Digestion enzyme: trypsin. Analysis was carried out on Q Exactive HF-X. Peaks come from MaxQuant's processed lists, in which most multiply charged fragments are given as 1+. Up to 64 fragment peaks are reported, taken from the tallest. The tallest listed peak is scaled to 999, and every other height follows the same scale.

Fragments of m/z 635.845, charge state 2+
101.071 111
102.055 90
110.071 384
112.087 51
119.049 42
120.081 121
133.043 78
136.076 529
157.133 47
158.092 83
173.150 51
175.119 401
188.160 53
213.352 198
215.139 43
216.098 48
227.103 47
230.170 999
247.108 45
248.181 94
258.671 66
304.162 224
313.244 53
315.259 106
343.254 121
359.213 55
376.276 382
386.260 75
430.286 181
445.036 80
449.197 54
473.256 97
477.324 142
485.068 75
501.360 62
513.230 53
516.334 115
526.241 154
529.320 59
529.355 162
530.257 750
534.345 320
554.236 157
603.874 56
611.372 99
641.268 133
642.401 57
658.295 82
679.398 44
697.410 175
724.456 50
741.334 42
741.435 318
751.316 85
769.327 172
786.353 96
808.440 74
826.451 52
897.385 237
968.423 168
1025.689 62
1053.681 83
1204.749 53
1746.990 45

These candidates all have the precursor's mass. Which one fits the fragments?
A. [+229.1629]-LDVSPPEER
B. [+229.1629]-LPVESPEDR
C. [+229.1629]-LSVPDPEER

C

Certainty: 99%
Interpreted peaks: 175.119: y1; 304.162: y2; 530.257: y4; 343.254: b1; 430.286: b2; 529.355: b3; 741.435: b5; 158.092: y1-17; 513.230: y4-17; 315.259: a1; 501.360: a3; 102.055: immonium E; 112.087: immonium R-17; 230.170: cleaved tag